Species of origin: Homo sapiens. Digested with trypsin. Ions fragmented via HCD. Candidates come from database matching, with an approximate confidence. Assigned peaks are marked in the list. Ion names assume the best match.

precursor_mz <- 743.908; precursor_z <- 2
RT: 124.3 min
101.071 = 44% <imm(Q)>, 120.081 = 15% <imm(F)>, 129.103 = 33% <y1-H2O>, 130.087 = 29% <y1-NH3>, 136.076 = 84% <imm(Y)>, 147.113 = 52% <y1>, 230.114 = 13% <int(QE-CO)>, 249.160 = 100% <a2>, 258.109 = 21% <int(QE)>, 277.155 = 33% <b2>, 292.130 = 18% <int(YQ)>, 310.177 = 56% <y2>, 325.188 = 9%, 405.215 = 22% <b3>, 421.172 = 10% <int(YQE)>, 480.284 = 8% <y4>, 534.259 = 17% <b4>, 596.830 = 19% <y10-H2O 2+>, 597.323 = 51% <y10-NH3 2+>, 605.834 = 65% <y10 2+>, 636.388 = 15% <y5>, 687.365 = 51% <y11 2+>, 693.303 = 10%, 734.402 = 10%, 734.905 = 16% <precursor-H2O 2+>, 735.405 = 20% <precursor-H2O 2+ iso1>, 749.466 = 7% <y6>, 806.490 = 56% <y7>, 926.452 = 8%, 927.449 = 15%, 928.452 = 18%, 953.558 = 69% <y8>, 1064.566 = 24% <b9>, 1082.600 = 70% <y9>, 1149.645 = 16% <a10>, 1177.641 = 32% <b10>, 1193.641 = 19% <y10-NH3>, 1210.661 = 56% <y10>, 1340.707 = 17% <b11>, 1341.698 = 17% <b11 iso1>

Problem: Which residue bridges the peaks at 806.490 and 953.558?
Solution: It works out to 147.068, which fits phenylalanine (F) (residue mass 147.068).

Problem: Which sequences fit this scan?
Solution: LYQEFGIRGIYK
ID confidence: almost certain, 99%
Runners-up: nothing close

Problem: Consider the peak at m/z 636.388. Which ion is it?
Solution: m/z 636.388 is identified as y5, representing the last 5 residues (RGIYK), charge 1+.

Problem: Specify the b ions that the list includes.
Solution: b2, b3, b4, b9, b10 and b11.

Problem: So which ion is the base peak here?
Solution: It is a2 at m/z 249.160: the first 2 residues (LY), charge 1+, minus CO.

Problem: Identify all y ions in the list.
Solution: y1, y2, y4, y5, y6, y7, y8, y9, y10 and y11.